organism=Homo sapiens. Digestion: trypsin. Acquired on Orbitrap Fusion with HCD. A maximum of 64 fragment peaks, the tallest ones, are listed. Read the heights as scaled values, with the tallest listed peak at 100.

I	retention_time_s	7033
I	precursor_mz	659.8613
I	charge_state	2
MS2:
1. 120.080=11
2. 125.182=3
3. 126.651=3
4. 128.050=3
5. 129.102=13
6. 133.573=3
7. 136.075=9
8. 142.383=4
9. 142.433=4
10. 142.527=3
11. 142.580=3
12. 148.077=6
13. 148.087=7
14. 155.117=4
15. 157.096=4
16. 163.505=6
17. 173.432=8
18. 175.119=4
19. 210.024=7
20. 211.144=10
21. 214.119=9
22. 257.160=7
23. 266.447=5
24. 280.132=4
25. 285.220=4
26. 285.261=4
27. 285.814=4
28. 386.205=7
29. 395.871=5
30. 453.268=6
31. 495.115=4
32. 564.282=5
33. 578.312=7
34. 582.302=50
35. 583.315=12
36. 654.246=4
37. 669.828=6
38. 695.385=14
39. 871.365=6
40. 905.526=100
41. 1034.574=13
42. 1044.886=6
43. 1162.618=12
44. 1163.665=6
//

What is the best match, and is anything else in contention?
GVGAEPLLPWNR(+10) 99%

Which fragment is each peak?
582.302 -> y4, 695.385 -> y5, 905.526 -> y7, 453.268 -> y7²⁺, 1034.574 -> y8, 1162.618 -> y10, 157.096 -> b2, 214.119 -> b3, 129.102 -> a2, 211.144 -> int PL